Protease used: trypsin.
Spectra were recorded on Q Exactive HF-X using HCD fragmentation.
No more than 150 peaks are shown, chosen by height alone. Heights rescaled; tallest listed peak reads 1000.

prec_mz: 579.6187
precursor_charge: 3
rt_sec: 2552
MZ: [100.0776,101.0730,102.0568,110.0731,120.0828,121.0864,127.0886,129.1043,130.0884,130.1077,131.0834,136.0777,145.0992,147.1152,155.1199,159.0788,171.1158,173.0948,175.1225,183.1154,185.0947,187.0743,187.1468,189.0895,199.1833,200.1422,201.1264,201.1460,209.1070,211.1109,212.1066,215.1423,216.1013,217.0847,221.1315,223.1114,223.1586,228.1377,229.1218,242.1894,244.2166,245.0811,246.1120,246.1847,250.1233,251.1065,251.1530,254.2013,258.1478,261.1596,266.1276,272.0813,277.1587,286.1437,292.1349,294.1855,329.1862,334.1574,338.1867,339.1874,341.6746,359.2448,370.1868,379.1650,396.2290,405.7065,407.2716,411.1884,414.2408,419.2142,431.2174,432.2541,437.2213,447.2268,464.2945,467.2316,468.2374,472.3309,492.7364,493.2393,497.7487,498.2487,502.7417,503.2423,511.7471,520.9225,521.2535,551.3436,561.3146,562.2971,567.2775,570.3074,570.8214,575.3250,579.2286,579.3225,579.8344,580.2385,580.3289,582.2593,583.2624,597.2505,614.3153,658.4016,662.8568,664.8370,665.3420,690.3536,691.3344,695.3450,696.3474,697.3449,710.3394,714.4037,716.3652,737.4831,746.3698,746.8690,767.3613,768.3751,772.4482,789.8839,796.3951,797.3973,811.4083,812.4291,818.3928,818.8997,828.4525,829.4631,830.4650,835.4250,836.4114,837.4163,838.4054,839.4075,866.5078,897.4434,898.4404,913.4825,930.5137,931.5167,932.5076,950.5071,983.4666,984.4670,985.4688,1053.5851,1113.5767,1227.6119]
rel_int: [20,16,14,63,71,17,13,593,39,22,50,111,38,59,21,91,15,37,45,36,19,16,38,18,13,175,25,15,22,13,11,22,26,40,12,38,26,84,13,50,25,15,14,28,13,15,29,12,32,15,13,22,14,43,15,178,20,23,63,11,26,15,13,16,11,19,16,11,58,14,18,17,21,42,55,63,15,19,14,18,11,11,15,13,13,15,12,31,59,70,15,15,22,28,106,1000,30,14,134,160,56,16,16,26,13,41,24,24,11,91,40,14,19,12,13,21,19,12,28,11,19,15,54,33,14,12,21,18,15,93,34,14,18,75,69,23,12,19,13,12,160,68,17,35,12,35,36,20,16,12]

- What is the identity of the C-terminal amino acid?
  K = lysine.

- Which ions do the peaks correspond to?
  129.10 = y1-H2O, 136.08 = imm. Y, 159.08 = b2, 837.42 = y7, 120.08 = imm. F, 147.12 = y1, 131.08 = a2, 447.23 = y4, 664.84 = y11 2+, 130.09 = y1-NH3, 950.51 = y8, 575.33 = y5, 665.34 = y11 2+ isotope, 690.35 = y6, 130.11 = y1-H2O isotope, 818.39 = y14 2+, 746.37 = y12 2+, 818.90 = y14 2+ isotope, 932.51 = y8-H2O, 121.09 = imm. F isotope, 101.07 = imm. Q, 614.32 = y10 2+, 1113.58 = y9, 789.88 = y13 2+, 419.21 = y7 2+, 246.11 = b3, 1227.61 = y10, 746.87 = y12 2+ isotope

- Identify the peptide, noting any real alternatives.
  TGSYTNYLFDKGQDK
Posterior probability: 99%
Other possibilities: nothing close
Probable co-eluting peptide: NLTGNGELALR (2+, m/z 579.33): 175.12 = y1, 228.14 = b2, 329.19 = b3, 359.24 = y3, 472.33 = y4, 658.40 = y6, 829.46 = y8, 930.51 = y9